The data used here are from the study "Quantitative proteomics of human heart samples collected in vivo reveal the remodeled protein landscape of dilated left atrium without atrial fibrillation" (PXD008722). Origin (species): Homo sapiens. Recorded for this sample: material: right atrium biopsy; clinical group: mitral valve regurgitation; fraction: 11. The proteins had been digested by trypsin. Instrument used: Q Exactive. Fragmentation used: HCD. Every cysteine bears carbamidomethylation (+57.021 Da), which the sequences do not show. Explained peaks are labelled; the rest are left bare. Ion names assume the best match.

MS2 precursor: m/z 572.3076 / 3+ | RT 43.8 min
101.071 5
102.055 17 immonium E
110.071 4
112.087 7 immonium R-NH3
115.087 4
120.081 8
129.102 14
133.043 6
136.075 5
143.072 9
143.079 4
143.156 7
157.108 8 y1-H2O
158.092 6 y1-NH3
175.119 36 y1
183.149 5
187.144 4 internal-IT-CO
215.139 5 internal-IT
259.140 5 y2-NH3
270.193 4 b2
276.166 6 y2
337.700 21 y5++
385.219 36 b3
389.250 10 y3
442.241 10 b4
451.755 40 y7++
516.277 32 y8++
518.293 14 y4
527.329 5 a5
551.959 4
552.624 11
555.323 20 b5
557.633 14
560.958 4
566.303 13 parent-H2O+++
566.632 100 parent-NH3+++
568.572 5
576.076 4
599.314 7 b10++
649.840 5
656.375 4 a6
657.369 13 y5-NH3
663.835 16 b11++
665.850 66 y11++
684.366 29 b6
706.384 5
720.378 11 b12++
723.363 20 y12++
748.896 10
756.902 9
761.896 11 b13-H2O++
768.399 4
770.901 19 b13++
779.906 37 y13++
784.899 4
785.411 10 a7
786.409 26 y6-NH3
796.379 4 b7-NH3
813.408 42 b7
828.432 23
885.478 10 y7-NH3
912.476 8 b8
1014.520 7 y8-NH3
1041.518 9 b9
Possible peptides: {"RLDGIEEVEREITR": "99%"}
Calculated mass: 1713.9010 Da; Precursor mass error: +0.0 ppm; Explained intensity: 81%; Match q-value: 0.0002; Protein: Filamin-A-interacting protein 1 (FILIP1, Q7Z7B0); Observed mass: 1713.901 Da; Residues whose order the peaks leave open: none